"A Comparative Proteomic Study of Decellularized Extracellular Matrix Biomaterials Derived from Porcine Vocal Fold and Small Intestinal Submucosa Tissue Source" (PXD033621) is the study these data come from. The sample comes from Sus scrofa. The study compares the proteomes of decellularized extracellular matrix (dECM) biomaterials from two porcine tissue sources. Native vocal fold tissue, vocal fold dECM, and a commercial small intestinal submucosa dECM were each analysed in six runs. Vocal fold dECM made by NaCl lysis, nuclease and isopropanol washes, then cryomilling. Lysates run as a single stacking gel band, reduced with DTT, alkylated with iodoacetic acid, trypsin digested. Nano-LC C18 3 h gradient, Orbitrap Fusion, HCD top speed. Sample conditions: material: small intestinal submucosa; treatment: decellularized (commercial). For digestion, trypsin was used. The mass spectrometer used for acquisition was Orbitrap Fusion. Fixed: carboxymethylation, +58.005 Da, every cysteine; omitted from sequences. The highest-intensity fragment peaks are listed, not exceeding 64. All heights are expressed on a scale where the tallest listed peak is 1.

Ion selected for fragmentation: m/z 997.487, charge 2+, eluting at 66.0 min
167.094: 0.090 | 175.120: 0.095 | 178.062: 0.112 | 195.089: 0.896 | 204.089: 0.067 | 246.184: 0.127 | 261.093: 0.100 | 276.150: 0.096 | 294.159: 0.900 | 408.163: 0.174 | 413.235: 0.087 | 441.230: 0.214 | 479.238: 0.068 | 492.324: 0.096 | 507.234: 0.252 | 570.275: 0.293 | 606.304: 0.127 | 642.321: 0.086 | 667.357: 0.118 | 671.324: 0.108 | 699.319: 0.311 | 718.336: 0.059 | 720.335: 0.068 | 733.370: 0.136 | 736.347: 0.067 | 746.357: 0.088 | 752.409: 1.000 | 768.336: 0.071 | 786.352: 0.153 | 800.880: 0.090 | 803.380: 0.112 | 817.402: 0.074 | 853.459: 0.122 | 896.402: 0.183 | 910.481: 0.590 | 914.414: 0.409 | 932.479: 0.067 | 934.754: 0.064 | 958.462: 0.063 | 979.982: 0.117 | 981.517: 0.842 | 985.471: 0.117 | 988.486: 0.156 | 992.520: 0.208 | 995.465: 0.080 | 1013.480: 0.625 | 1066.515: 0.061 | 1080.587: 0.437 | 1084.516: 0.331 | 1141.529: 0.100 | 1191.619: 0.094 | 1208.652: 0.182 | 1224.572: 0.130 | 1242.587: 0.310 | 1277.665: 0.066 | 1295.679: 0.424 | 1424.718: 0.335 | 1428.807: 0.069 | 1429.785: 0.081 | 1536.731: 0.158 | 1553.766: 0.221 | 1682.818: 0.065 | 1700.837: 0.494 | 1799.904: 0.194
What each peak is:
- y2 +VK, 246.184
- y4 +FV, 492.324
- y6 +PM[+31.9898], 752.409
- y7 +T, 853.459
- y8 +G, 910.481
- y9 +A, 981.517
- y10 +V, 1080.587
- y11 +Q, 1208.652
- y12 +S, 1295.679
- y13 +E, 1424.718
- y14 +E, 1553.766
- y15 +F, 1700.837
- y16 +V, 1799.904
- b2 +GH, 195.089
- b3 +V, 294.159
- b4 +F, 441.230
- b5 +E, 570.275
- b6 +E, 699.319
- b7 +S, 786.352
- b8 +Q, 914.414
- b9 +V, 1013.480
- b10 +A, 1084.516
- b11 +G, 1141.529
- b12 +T, 1242.587
- y11-NH3, 1191.619
- y12-H2O, 1277.665
- y14-NH3, 1536.731
- y15-H2O, 1682.818
- b3-H2O, 276.150
- b7-H2O, 768.336
- b8-H2O, 896.402
- b9-H2O, 995.465
- b10-H2O, 1066.515
- b12-H2O, 1224.572
- a2, 167.094
- a4, 413.235
- a6, 671.324
- precursor-H2O^2, 988.486
- internal PM[+31.9898], 261.093
- internal PM[+31.9898]F, 408.163
- internal PM[+31.9898]FV, 507.234
- internal PM[+31.9898]FVV, 606.304
What it could be:
1. GHVFEESQVAGTPM[+31.9898]FVVK (highly likely)
Modified residues: dioxidation on M14
Formula: C89H136N22O28S
Monoisotopic mass: 1992.9615 Da
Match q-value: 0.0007
Measured neutral mass: 1992.959 Da
Residues whose order the peaks leave open: G1-H2, P13-M14, F15-V16, V17-K18